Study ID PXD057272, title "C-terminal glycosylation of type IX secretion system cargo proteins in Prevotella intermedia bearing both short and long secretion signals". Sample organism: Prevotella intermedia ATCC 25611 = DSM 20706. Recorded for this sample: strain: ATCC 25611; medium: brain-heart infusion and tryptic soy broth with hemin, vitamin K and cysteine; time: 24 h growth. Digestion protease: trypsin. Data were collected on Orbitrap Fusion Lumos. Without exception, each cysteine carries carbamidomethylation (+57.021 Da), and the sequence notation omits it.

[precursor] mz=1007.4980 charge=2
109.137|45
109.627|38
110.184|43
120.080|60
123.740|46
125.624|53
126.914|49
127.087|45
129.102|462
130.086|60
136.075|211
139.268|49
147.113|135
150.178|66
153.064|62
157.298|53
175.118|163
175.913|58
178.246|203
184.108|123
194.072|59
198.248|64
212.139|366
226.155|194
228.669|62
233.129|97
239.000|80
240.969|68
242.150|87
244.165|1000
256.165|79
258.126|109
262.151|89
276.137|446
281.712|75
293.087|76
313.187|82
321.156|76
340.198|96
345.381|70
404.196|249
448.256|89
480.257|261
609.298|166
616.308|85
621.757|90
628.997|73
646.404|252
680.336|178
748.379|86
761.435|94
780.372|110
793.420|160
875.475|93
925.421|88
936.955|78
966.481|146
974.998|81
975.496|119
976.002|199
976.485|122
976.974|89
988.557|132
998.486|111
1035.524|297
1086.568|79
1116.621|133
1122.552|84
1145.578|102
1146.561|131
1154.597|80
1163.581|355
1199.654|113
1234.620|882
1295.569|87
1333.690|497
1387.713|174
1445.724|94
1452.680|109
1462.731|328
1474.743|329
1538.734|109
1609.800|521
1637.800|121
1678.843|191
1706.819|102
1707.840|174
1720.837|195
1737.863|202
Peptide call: AAIGYSGM[+15.9949]MQLNDRFVPK [55%]; else AAIGYSGMM[+15.9949]QLNDRFVPK [40%]
The doubt is over which residue is modified.
Neutral mass: 2012.981 Da
Peak identities for the first candidate: 244.165 y2 | 129.102 y1-H2O | 1474.743 y13-CH4SO | 646.404 y5 | 136.075 imm Y | 976.002 prec-CH4SO++ isotope | 226.155 y2-H2O | 1387.713 y12-CH4SO | 147.113 y1 | 1116.621 y9 | 988.557 y8 | 1637.800 y14-CH4SO | 975.496 prec-CH4SO++ | 998.486 prec-H2O++ | 1538.734 y13 | 761.435 y6 | 875.475 y7 | 313.187 b4 | 256.165 b3 | 130.086 y1-NH3 | 120.080 imm F